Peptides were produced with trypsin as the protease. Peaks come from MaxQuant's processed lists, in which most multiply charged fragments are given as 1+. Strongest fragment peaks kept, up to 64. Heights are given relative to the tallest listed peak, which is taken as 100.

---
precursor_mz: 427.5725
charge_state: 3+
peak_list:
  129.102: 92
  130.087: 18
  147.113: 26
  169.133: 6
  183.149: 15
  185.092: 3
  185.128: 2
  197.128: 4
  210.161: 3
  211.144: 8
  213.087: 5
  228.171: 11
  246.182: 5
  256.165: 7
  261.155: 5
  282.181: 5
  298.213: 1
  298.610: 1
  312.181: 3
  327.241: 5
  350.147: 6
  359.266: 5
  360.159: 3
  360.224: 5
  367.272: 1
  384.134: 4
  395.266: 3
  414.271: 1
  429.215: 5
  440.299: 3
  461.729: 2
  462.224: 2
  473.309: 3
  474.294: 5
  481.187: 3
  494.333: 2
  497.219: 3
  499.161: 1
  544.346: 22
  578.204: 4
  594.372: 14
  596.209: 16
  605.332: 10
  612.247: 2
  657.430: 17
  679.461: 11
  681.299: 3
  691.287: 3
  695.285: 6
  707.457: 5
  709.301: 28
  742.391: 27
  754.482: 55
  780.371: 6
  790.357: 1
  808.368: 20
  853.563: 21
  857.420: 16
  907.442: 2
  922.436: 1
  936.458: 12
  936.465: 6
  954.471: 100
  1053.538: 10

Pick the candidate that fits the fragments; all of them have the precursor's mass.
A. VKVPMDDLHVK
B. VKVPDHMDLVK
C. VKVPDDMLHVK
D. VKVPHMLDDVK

B, i.e. VKVPDHMDLVK. The b and y ion matches total 8 for A, 14 for B, 9 for C and 8 for D.

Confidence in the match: near certain
Assignments:
mz,ion
954.471,y8
129.102,y1-18
709.301,int PDHMDL
742.391,y6
147.113,y1
130.087,y1-17
857.420,y7
936.458,y8-18
228.171,b2
605.332,y5
1053.538,y9
211.144,b2-17
350.147,int PDH
261.155,b5-18(2+)
474.294,y4
359.266,y3
429.215,y7(2+)
327.241,b3
246.182,y2
384.134,int DHM
497.219,int HMDL
360.159,int MDL
481.187,int PDHM
210.161,b2-18
461.729,b8(2+)
499.161,int DHMD
922.436,b8